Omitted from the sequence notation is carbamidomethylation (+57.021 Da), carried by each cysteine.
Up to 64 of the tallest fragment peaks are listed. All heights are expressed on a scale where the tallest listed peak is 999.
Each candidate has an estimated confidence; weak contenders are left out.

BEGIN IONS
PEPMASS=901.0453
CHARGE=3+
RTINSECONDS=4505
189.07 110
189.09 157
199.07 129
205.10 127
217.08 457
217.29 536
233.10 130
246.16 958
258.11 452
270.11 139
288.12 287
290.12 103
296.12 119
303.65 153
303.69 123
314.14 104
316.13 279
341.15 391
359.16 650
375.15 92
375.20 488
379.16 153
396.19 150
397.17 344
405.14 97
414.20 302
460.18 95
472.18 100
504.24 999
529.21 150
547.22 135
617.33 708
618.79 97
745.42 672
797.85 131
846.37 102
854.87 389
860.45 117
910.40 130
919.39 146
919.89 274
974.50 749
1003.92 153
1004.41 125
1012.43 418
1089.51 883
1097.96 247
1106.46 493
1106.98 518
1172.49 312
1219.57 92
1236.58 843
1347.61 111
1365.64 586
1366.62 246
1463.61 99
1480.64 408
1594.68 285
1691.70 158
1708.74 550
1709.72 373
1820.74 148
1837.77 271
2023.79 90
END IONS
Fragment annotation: {"y2 +AR": 246.16, "y3 +E": 375.20, "y4 +E": 504.24, "y5 +I": 617.33, "y6 +K": 745.42, "y7 +D": 860.45, "y8 +N": 974.50, "y9 +D": 1089.51, "y10 +F": 1236.58, "y10^2+": 618.79, "y11 +E": 1365.64, "y12 +D": 1480.64, "y13 +N": 1594.68, "y13^2+": 797.85, "y14 +N": 1708.74, "y14^2+": 854.87, "y15 +E": 1837.77, "y15^2+": 919.39, "y16^2+ +W": 1012.43, "y18^2+ +GM": 1106.46, "b3 +AAD": 258.11, "b4 +T": 359.16, "b6 +MG": 547.22, "y10-NH3": 1219.57, "y11-H2O": 1347.61, "y12-NH3": 1463.61, "y14-NH3": 1691.70, "y14-NH3^2+": 846.37, "y15-NH3": 1820.74, "y16-NH3^2+": 1003.92, "y18-NH3^2+": 1097.96, "b4-H2O": 341.15, "b5-H2O": 472.18, "b6-H2O": 529.21, "int. MG": 189.07, "int. DT-CO": 189.09, "int. DT-H2O": 199.07, "int. TM-CO": 205.10, "int. DT": 217.08, "int. TM": 233.10, "int. ADT-H2O": 270.11, "int. ADT": 288.12, "int. TMG": 290.12, "int. WE": 316.13, "int. DTMG": 405.14, "y15^2+ isotope": 919.89}
Interpretation: AADTMGMWENNDEFDNDKIEEAR - 99%
Precursor error: +2.7 ppm; Cleavages seen: 19 of 22; Protein match: Endonuclease (SMU_1485c, Q8DT81); Organism: Streptococcus mutans; Residues whose order the peaks leave open: A1-D3, A22-R23

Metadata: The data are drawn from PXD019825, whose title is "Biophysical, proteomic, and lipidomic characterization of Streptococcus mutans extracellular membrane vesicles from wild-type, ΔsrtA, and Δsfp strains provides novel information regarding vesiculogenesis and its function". Source species: Streptococcus mutans serotype C. The sample: material: cytoplasmic membrane; medium: Terleckyj defined medium; genotype: wild type. Proteins were digested with trypsin. The spectra were recorded on Q Exactive HF.